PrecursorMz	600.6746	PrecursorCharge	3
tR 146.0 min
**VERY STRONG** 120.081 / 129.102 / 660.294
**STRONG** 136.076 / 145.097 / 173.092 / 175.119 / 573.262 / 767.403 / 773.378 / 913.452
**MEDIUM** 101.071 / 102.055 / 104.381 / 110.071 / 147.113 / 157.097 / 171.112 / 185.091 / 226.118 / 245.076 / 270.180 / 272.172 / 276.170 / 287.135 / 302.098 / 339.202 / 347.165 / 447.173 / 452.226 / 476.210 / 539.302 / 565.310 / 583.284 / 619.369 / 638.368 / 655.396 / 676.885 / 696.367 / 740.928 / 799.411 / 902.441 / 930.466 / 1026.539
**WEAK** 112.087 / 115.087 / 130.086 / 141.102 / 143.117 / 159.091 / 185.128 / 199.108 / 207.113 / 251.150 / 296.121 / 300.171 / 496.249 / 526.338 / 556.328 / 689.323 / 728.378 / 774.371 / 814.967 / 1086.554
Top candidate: TAFKDADVALLVGARPR, 99%
Formula: C80H134N24O23
Precursor error: -1.9 ppm
Matched intensity: 30%
Taxon: Bordetella bronchiseptica
Precursor neutral mass: 1799.002 Da
Stretches of unproven order: T1-A2, A6-D7, V8-L11, G13-R15
Fragment annotation: 175.119: y1; 272.172: y2; 556.328: y5; 655.396: y6; 526.338: y10 2+; 619.369: y12 2+; 676.885: y13 2+; 740.928: y14 2+; 173.092: b2; 539.302: y5-NH3; 638.368: y6-NH3; 145.097: a2; 270.180: LVG internal; 302.098: DAD internal; 112.087: imm R-NH3; 120.081: imm F
Probably mixed in: SNLHIYANIISPEGDR (3+, m/z 600.31): 347.165: y3; 452.226: b4; 476.210: y4; 565.310: b5; 573.262: y5; 660.294: y6; 773.378: y7; 799.411: b7; 913.452: b8; 1026.539: b9

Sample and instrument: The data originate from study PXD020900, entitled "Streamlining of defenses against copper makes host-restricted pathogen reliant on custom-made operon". Source species: Bordetella bronchiseptica. Experimental condition: material: cells; medium: Stainer-Scholte medium. Protein cleavage by trypsin. The instrument used was Q Exactive.